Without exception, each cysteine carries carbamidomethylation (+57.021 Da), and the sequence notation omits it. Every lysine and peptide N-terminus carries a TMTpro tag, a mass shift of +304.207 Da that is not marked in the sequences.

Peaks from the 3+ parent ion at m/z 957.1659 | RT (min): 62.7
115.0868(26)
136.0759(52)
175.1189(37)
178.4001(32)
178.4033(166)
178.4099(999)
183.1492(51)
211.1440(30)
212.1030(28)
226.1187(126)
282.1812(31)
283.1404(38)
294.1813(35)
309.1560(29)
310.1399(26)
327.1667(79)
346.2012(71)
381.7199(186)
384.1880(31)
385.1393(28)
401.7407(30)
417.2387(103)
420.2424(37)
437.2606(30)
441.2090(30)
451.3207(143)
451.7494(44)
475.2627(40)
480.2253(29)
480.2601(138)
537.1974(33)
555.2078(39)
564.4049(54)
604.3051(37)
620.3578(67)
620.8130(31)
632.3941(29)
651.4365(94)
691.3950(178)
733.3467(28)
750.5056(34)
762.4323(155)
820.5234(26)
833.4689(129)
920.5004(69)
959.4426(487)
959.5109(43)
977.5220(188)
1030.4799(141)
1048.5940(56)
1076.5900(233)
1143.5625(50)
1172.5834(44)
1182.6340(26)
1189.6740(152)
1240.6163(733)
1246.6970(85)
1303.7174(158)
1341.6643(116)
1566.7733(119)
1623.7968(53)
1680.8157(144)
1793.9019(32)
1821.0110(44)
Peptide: DSLAAASGVLGGPQTPLAPEEETQAR
Match probability: 99%
Formula: C116[13C]7H202N32[15N]2O44
Calculated monoisotopic mass: 2868.4790 Da
Precursor error: -1.1 ppm
Share of listed intensity explained: 61%
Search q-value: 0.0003
Protein's organism: Homo sapiens
Precursor neutral mass: 2868.476 Da
Fragment matches: {"175.1189": "y1", "183.1492": "int. PL-CO", "211.1440": "int. PL", "212.1030": "int. GGP", "226.1187": "int. PQ", "282.1812": "int. PLA", "283.1404": "int. GPQ", "309.1560": "int. PQT-H2O", "327.1667": "int. PQT", "384.1880": "int. GPQT", "420.2424": "b1", "475.2627": "y4", "480.2253": "y8 2+", "604.3051": "y5", "620.3578": "b3", "620.8130": "y11 2+", "691.3950": "b4", "733.3467": "y6", "762.4323": "b5", "833.4689": "b6", "920.5004": "b7", "959.4426": "y8", "959.5109": "b8-H2O", "977.5220": "b8", "1030.4799": "y9", "1048.5940": "a9", "1076.5900": "b9", "1143.5625": "y10", "1189.6740": "b10", "1240.6163": "y11", "1246.6970": "b11", "1303.7174": "b12", "1341.6643": "y12", "1566.7733": "y14", "1623.7968": "y15", "1680.8157": "y16", "1793.9019": "y17"}

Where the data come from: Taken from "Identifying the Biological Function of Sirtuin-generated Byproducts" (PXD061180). Sample origin: Homo sapiens. The sample: strain: HCT116; material: cell lysate; extract: soluble fraction after 48-58 °C heat gradient; multiplexed treatments: water control, O-acetyl-ADP-ribose, ADP-ribose, nicotinamide, NAD, AMP (1 mM each). Cleavage enzyme: trypsin. Spectra were recorded on Orbitrap Fusion Lumos using HCD fragmentation.